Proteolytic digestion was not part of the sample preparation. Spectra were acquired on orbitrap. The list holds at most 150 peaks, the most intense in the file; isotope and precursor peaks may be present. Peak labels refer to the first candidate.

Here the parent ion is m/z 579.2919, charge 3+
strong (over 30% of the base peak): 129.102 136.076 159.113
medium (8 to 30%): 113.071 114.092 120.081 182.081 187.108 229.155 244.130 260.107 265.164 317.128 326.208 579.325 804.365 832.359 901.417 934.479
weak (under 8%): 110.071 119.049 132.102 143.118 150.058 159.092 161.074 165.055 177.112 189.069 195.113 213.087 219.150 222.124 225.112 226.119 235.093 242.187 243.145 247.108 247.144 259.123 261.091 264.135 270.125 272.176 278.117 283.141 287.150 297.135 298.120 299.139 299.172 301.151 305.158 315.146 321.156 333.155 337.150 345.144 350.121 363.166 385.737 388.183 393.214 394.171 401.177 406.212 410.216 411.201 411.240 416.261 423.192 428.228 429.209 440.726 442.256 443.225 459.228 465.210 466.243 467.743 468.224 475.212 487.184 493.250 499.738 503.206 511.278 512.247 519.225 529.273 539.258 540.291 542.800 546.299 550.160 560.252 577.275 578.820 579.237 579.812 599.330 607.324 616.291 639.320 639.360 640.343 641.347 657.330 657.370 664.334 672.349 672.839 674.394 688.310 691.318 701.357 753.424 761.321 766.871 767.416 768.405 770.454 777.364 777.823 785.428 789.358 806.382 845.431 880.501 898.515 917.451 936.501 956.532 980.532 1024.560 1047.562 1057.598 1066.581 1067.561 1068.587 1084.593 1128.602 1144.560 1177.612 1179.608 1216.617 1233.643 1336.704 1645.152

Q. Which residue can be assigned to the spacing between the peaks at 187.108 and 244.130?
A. Gap of 57.022 observed, consistent with residue mass 57.021 for glycine (G).

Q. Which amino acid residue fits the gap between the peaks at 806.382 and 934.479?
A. Gap of 128.097 observed, consistent with residue mass 128.095 for lysine (K).

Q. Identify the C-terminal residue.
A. Methionine (M)

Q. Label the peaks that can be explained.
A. 150.058 (y1), 159.092 (immonium W), 159.113 (a2), 187.108 (b2), 226.119 (b3-H2O), 244.130 (b3), 260.107 (y2-H2O), 261.091 (y2-NH3), 278.117 (y2), 317.128 (int. GMQ), 401.177 (int. TQGN), 406.212 (y3), 428.228 (int. QWL), 459.228 (y8-NH3++), 467.743 (y8++), 503.206 (int. GMQW), 560.252 (y5-NH3), 577.275 (y5), 672.349 (y11-H2O++), 672.839 (y11-NH3++), 688.310 (y6-NH3), 766.871 (y13-NH3++), 789.358 (y7-NH3), 806.382 (y7), 917.451 (y8-NH3), 934.479 (y8), 1047.562 (y9), 1216.617 (b11), 1233.643 (y10)

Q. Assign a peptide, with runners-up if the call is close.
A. {"SVGMQWLKTQGNKQM": "almost certain, 99%"}